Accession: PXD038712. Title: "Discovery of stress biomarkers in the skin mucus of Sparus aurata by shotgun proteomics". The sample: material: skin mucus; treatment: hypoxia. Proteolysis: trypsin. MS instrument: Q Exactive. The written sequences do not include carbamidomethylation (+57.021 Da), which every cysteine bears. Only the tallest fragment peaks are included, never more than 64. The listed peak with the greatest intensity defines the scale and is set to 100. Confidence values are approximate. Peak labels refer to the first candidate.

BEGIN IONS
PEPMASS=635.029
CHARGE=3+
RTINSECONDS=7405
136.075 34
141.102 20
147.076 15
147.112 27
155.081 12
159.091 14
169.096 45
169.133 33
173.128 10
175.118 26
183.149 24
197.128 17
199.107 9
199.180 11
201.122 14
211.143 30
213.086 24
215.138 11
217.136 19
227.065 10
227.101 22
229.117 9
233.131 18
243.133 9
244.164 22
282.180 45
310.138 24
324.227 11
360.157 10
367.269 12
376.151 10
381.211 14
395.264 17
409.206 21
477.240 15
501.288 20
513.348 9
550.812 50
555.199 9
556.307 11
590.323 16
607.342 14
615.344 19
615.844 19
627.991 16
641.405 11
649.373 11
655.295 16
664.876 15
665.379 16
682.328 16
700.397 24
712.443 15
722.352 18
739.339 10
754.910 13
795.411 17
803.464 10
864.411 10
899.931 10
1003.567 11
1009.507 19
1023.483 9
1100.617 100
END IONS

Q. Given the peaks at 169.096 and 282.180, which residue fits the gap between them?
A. A gap of 113.084 fits leucine or isoleucine (L/I), residue mass 113.084.

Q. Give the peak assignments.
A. {"y1+ +K": 147.112, "y2+ +P": 244.164, "y4+ +IR": 513.348, "y5+ +Q": 641.405, "y6+ +A": 712.443, "y9+ +GSF": 1003.567, "y10+ +P": 1100.617, "y10++": 550.812, "y14++": 754.910, "b2+ +AP": 169.096, "b3+ +L": 282.180, "b4+ +L": 395.264, "b6+ +PD": 607.342, "b8+ +PV": 803.464, "a2+": 141.102, "a4+": 367.269, "int. PDP": 310.138, "int. PLL": 324.227, "int. PDPV": 409.206}

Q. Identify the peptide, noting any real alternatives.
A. APLLPDPVPGSFAQIRPK (0.99)